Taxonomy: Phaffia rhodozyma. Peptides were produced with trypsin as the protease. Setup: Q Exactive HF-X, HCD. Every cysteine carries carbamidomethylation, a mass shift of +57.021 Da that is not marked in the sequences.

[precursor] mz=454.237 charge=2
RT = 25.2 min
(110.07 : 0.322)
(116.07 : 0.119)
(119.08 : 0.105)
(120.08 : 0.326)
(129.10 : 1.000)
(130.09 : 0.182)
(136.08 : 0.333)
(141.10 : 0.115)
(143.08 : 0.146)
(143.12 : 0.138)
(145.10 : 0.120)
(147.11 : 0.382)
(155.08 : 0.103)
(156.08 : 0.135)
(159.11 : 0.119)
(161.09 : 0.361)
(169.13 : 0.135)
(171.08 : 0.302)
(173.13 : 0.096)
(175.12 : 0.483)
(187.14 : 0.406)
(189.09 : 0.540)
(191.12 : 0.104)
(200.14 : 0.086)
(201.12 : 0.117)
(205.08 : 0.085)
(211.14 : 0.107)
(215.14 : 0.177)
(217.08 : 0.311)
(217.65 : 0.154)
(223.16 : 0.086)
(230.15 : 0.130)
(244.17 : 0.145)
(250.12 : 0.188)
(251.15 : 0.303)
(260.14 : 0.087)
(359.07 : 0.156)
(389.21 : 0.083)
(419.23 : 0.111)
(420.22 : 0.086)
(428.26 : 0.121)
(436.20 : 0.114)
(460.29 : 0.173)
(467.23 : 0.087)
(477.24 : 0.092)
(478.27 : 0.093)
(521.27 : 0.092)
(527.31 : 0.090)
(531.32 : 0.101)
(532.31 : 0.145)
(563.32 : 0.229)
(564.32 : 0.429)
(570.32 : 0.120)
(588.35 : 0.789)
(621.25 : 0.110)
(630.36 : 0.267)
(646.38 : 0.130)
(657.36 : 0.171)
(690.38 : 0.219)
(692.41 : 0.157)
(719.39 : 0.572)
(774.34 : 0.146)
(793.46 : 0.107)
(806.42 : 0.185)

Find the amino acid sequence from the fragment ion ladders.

Precursor m/z 454.237, charge 2+, neutral mass 906.459 Da.

Series: y; read from: C-terminus; start: water plus a proton (19.018):
y1 175.12: +156.10 = R
y ion 460.29: +285.17 = an unread stretch
y ion 531.32: +71.03 = A
y ion 588.35: +57.03 = G
y ion 719.39: +131.04 = M
y ion 806.42: +87.03 = S
Gap from the last y ion to MH+: 101.05 = T

That gives TSMGA(285.17 Da)R; these steps do not settle the rest.

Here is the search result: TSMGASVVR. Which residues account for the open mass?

SVV weighs 285.169, for the gap of 285.17.
The whole peptide comes to 906.459 Da, against 906.459 measured.

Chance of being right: 99%
Matched peaks: {"161.09": "a2", "171.08": "b2-H2O", "175.12": "y1", "189.09": "b2", "460.29": "y4", "531.32": "y5", "588.35": "y6", "719.39": "y7", "806.42": "y8"}